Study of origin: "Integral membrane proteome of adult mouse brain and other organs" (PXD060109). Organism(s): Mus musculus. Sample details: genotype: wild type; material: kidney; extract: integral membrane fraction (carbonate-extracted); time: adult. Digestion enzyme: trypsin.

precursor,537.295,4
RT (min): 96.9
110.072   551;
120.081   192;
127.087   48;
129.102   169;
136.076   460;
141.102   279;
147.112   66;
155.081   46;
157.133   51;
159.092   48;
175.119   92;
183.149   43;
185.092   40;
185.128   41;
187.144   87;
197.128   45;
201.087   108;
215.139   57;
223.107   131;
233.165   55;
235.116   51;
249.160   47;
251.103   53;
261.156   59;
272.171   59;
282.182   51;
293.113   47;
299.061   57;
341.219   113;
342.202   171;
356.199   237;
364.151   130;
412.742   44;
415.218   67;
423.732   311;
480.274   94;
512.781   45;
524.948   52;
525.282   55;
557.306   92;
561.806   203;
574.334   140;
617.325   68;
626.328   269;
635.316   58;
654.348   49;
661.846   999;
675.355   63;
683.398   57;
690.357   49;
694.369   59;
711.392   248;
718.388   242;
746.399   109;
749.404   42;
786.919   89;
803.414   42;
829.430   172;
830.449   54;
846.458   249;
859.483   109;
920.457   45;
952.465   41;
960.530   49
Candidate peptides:
1) [Carbamidomethyl]-KLFQHIAEYLPSYARPR | tentative
2) K[Carbamidomethyl]LFQHIAEYLPSYARPR | doubtful
Same sequence; the site is what is uncertain.
Peak annotations, assuming the first: {"Imm-H": 110.072, "Imm-F": 120.081, "Imm-Y": 136.076, "b2-H2O++": 141.102, "internal IA-CO": 157.133, "y1": 175.119, "internal PS": 185.092, "internal IA": 185.128, "internal AE": 201.087, "internal SY-CO": 223.107, "internal SY": 251.103, "y2": 272.171, "b2-NH3": 282.182, "internal EY": 293.113, "b5++": 356.199, "internal AEY": 364.151, "b6++": 412.742, "y7-NH3++": 415.218, "y7++": 423.732, "y8++": 480.274, "b8++": 512.781, "y13+++": 524.948, "y13+++ isotope": 525.282, "b4-NH3": 557.306, "y9++": 561.806, "b4": 574.334, "y10-H2O++": 617.325, "y10++": 626.328, "y16+++": 654.348, "y11++": 661.846, "a5": 683.398, "b5-NH3": 694.369, "b5": 711.392, "y12++": 718.388, "y6": 749.404, "y13++": 786.919, "y7-NH3": 829.430, "y7": 846.458}